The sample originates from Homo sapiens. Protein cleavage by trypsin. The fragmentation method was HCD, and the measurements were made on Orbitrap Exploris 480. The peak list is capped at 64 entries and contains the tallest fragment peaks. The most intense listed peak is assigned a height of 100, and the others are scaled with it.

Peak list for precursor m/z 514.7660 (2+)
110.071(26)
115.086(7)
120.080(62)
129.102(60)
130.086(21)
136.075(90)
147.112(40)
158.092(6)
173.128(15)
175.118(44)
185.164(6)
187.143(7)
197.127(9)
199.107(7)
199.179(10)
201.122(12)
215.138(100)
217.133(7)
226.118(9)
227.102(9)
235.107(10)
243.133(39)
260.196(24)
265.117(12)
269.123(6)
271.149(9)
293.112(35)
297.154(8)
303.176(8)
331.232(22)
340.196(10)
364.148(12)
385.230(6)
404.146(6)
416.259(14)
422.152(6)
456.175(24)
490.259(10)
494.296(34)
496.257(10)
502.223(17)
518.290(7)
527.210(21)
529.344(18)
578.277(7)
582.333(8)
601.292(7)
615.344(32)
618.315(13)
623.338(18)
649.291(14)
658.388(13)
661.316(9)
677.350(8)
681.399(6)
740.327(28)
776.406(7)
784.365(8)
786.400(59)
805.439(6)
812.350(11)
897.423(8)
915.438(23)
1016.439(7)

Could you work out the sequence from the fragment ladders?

Precursor m/z 514.7660, charge 2+, neutral mass 1027.517 Da.

y ions: C-terminus first, starting mass water plus a proton (19.018):
y1 147.112: +128.094 = K
y2 260.196: +113.084 = L/I
y3 331.232: +71.036 = A
y4 494.296: +163.064 = Y
y5 623.338: +129.042 = E
y6 786.400: +163.062 = Y
y7 915.438: +129.038 = E
Subtracting the last y ion from MH+: 113.09 = L/I

Peptide match LEYEYALK; calc. mass 1027.523 Da. Caveat: nothing in these steps tells L from I.

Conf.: 99%
Fragment matches: {"y1-H2O": 129.102, "y1-NH3": 130.086, "Y immonium": 136.075, "y1": 147.112, "a2": 215.138, "b2": 243.133, "y2": 260.196, "y3": 331.232, "int(EYA)": 364.148, "int(EYE-H2O)": 404.146, "int(EYE)": 422.152, "int(YEY)": 456.175, "y4": 494.296, "int(YEYA)": 527.210, "y5": 623.338, "y6": 786.400, "y7-H2O": 897.423, "y7": 915.438}